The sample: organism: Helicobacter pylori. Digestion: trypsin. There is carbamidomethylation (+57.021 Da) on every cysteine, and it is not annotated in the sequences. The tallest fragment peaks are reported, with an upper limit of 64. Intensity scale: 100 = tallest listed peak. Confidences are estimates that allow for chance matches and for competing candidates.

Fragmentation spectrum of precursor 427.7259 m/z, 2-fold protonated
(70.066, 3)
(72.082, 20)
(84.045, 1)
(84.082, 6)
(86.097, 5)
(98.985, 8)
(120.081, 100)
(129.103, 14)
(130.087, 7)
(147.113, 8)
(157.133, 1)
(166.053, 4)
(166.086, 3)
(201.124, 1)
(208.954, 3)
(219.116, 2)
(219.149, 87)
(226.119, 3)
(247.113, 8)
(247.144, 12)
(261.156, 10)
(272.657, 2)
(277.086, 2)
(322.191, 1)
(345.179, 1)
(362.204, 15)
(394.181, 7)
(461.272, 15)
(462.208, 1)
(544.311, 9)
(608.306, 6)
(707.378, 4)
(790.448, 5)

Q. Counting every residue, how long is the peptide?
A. 7 amino acid residues.

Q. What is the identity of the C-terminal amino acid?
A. Lysine (K)

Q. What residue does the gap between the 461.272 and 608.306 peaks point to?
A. The residue mass of methionine (M) with oxidation is 147.035, which matches the gap of 147.034.

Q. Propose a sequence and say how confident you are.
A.
#1 FVM[Oxidation]VTNK, probability 0.99

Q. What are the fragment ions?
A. {"147.113": "y1", "261.156": "y2", "362.204": "y3", "461.272": "y4", "608.306": "y5", "707.378": "y6", "247.144": "b2", "394.181": "b3", "129.103": "y1-H2O", "130.087": "y1-NH3", "345.179": "y3-NH3", "544.311": "y5-CH4SO", "219.149": "a2", "201.124": "internal VT", "219.116": "internal VM[Oxidation]-CO", "247.113": "internal VM[Oxidation]", "72.082": "imm. V", "84.082": "imm. K-NH3", "120.081": "imm. F"}

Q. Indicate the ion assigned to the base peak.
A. The ion imm. F gives the peak at m/z 120.081; it corresponds to the immonium ion of phenylalanine.

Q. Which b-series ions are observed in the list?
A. b2 and b3.